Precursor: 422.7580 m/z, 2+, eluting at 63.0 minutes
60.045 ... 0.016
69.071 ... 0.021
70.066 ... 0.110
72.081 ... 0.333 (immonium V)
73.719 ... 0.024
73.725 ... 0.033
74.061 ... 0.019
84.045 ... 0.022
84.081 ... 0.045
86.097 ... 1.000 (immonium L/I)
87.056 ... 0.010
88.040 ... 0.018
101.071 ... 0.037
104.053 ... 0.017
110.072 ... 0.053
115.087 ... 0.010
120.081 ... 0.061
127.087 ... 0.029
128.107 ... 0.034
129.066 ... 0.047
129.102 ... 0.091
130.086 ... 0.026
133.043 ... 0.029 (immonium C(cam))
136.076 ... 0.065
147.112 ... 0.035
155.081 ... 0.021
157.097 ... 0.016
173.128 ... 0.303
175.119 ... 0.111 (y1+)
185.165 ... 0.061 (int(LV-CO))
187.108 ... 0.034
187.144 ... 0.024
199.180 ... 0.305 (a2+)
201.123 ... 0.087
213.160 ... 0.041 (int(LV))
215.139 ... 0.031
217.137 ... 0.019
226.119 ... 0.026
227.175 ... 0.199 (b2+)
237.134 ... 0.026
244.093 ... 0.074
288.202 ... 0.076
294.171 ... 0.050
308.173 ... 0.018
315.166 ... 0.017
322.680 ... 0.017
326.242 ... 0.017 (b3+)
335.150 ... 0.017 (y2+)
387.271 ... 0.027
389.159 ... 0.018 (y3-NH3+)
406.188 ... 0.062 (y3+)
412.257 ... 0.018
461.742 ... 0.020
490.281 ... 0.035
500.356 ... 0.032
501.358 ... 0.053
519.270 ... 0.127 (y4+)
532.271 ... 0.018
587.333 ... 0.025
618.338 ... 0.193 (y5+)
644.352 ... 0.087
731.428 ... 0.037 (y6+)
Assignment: ILVLAC[Carbamidomethyl]R
Confidence: 99%
Competing matches: none
Elemental formula: C37H69N11O9S
Calculated mass: 843.5000 Da
Mass error: +1.7 ppm
Matched intensity: 56%
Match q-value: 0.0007
Precursor neutral mass: 843.501 Da
Residues whose order the peaks leave open: none

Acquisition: The sample analysed here came from Nematostella vectensis. Protease for the digest: trypsin. Recorded with HCD fragmentation (instrument: Q Exactive).